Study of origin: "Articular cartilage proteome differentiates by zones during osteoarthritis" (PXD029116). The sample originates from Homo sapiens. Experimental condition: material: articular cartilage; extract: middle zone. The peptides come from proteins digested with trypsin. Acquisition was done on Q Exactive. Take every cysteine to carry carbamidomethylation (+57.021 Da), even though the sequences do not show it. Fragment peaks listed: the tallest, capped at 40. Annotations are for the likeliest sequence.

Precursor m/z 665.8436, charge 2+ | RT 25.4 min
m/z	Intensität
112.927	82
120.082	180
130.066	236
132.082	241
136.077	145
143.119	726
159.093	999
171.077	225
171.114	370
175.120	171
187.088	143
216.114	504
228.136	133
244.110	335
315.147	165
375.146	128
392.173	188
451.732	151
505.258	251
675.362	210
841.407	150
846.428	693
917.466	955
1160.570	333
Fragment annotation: y1 +R (175.12), y3 +CG (392.17), y4 +L (505.26), y6 +GI (675.36), y8 +GN (846.43), y9 +A (917.47), y11 +GW (1160.57), b2 +AV (171.11), b3 +G (228.14), y3-NH3 (375.15), a2 (143.12), GW-CO internal (216.11), GW internal (244.11), GWA internal (315.15), imm W (159.09)
Assignment: AVGWAGNGILCGR
Conf.: high, 99%
Modifications: only the fixed ones; Molecular formula: C57H91N19O16S; Intensity explained: 80%; From protein: Cartilage oligomeric matrix protein (COMP, P49747); Location: 256-268; Species: Homo sapiens; Measured neutral mass: 1329.673 Da; Peptide ends: one end was not made by the enzyme; Order not fixed by the main ion series: A1-V2, G6-N7, G8-I9, C11-G12